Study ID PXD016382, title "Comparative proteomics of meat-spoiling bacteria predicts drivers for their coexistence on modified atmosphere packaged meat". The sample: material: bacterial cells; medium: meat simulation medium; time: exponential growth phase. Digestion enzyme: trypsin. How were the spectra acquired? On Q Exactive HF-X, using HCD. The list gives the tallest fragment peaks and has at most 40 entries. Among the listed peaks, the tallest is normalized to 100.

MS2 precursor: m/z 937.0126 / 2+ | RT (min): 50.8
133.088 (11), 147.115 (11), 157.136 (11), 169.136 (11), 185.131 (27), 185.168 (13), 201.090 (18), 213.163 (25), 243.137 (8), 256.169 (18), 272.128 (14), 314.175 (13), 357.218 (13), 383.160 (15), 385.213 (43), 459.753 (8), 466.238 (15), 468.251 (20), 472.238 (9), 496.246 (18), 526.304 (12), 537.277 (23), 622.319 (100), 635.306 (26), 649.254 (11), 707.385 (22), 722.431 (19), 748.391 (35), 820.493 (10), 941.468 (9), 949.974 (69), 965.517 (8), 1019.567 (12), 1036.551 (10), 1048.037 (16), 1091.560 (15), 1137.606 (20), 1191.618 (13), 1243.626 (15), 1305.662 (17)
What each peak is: 147.12 -> y1 +K | 466.24 -> y4 +SMT | 537.28 -> y5 +A | 707.39 -> y7 +GI | 1019.57 -> y10 +AQL | 1191.62 -> y12 +GD | 1305.66 -> y13 +N | 213.16 -> b2 +VL | 185.17 -> a2
Candidate: VLLNQNGDAQLGIASMTK - 0.90
Formula: C79H137N23O27S
Error: +17.7 ppm
Intensity explained: 19%
Cleavages seen: 8 of 17
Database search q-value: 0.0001
Taxon: Carnobacterium maltaromaticum
Stretches of unproven order: V1-L2, L3-Q5, G7-D8, A9-L11, G12-I13, S15-T17
Further peaks fit a co-eluting peptide: LAAEIESPVPEGYSDITANEPVHEIK (3+), giving 185.13 -> b2 | 256.17 -> b3 | 385.21 -> b4 | 526.30 -> y4 | 722.43 -> y6 | 965.52 -> y8 | 1036.55 -> y9 | 1137.61 -> y10